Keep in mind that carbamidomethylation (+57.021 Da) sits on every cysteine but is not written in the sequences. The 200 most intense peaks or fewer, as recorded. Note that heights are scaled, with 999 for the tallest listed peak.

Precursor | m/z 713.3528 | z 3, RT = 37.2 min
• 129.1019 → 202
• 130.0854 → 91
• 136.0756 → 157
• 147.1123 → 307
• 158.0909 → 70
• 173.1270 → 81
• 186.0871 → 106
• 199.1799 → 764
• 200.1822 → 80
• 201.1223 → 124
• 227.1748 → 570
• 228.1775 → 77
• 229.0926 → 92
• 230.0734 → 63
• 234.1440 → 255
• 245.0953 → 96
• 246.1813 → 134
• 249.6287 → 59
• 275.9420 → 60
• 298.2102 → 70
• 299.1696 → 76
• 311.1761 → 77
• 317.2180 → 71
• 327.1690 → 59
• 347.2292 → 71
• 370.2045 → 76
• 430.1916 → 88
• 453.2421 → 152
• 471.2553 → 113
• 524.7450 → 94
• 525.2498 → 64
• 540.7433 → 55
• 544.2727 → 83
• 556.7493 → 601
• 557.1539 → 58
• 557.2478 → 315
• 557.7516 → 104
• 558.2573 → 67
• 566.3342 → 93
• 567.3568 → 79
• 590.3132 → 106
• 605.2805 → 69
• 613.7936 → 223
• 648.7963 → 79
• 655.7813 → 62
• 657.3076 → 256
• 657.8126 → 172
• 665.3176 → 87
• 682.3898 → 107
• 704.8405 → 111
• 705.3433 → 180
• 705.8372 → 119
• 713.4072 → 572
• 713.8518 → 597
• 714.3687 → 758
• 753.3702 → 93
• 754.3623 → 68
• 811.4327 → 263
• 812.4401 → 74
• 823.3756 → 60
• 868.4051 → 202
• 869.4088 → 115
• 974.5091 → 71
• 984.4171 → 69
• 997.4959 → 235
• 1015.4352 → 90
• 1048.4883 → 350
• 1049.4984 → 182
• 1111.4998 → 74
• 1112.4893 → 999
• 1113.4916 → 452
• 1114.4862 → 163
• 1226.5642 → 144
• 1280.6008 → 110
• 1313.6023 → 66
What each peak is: [(147.1123, "y1"), (234.1440, "y2"), (347.2292, "y3"), (590.3132, "y5"), (753.3702, "y6"), (868.4051, "y7"), (1015.4352, "y8"), (1112.4893, "y9"), (556.7493, "y9²⁺"), (227.1748, "b2"), (298.2102, "b3"), (129.1019, "y1-H2O"), (130.0854, "y1-NH3"), (1048.4883, "y9-CH4SO"), (655.7813, "y11-NH3²⁺"), (566.3342, "b6-H2O"), (199.1799, "a2"), (158.0909, "AN-CO internal"), (173.1270, "IS-CO internal"), (186.0871, "AN internal"), (201.1223, "IS internal"), (229.0926, "NN internal"), (245.0953, "PM(+15.99) internal"), (299.1696, "LAN internal"), (370.2045, "LANA internal"), (136.0756, "Y immonium"), (200.1822, "a2+i"), (228.1775, "b2+i"), (557.2478, "y9²⁺+i"), (557.7516, "y9²⁺+2i"), (558.2573, "y9²⁺+3i"), (869.4088, "y7+i"), (1049.4984, "y9-CH4SO+i"), (1113.4916, "y9+i"), (1114.4862, "y9+2i")]
Plausible peptides:
1. ILANATLNNTPM(+15.99)DYNEISK - near certain
Molecular formula: C91H148N24O33S; Calculated monoisotopic mass: 2137.0361 Da; Share of listed intensity explained: 56%; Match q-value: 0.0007; Source protein: Rab3 GTPase-activating protein catalytic subunit (rbg-1, Q93538); Observed mass: 2137.037 Da

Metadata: organism=Caenorhabditis elegans. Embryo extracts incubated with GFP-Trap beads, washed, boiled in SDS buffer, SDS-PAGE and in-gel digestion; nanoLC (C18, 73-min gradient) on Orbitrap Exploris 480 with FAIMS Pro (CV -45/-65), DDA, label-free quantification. Conditions of this sample: material: embryos; treatment: heat stress (26 °C); extract: GFP-Trap immunoprecipitation. Protease: trypsin. The instrument in this experiment was Orbitrap Exploris 480; ions were fragmented by HCD.